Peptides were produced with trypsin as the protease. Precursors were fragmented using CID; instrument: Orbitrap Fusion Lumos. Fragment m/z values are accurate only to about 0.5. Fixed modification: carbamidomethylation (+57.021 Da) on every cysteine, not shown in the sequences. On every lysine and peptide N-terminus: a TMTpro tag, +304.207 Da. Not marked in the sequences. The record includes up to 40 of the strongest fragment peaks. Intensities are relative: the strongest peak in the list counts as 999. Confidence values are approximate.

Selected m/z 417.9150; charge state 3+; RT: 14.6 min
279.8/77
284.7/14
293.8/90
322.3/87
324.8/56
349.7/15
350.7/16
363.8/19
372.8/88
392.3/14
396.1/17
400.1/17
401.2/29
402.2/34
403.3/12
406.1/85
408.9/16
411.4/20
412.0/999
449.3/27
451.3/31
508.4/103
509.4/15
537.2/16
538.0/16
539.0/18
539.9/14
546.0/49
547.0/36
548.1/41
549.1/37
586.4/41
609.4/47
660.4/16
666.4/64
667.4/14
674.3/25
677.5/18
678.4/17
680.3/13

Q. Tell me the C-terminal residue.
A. K (lysine).

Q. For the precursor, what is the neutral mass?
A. Taking the proton mass 1.00728 off the m/z and then multiplying by 3 gives 1250.723 Da.

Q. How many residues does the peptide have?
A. It has 7 residues.

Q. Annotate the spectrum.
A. 451.3 (y1 +K) | 508.4 (y2 +G) | 609.4 (y3 +T) | 666.4 (y4 +G) | 402.2 (y5^2 +H) | 449.3 (b2 +GS) | 586.4 (b3 +H) | 293.8 (b3^2) | 322.3 (b4^2 +G) | 372.8 (b5^2 +T) | 401.2 (b6^2 +G) | 412.0 (parent-H2O^3) | 509.4 (y2 M+1) | 667.4 (y4 M+1)

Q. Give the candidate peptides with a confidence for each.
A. GSHGTGK (confidence 95%)

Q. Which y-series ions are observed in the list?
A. y1, y2, y3, y4 and y5.

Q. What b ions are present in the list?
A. b2, b3, b4, b5 and b6.

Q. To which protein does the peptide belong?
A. ATP-dependent 6-phosphofructokinase, platelet type (Pfkp, P47860), residues 703 to 709.